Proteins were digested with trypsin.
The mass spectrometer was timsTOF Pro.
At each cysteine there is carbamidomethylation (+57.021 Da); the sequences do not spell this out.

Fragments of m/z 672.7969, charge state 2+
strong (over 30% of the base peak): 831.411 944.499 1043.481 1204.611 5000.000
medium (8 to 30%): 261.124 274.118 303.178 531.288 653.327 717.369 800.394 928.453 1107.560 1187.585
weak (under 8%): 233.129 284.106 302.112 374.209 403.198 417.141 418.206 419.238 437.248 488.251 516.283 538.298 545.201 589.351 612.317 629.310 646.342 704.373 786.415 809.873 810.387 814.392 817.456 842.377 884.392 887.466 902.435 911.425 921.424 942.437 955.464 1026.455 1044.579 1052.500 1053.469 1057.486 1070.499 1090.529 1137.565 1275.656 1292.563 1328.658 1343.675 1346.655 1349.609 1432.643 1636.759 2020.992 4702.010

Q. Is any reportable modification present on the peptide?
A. None.

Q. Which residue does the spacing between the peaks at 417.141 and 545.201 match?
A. Delta = 128.060; match: glutamine (Q) (residue mass 128.059).

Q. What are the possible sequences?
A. DWDQFDTYVR
How sure: firm

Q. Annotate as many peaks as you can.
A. 274.118 a2 | 284.106 b2-H2O | 302.112 b2 | 417.141 b3 | 437.248 y3 | 538.298 y4 | 545.201 b4 | 653.327 y5 | 800.394 y6 | 911.425 y7-NH3 | 928.453 y7 | 1026.455 y8-NH3 | 1043.481 y8
Further peaks fit a co-eluting peptide: STIVQIDAVPFR (2+), giving 419.238 y3 | 704.373 y6 | 817.456 y7 | 1044.579 y9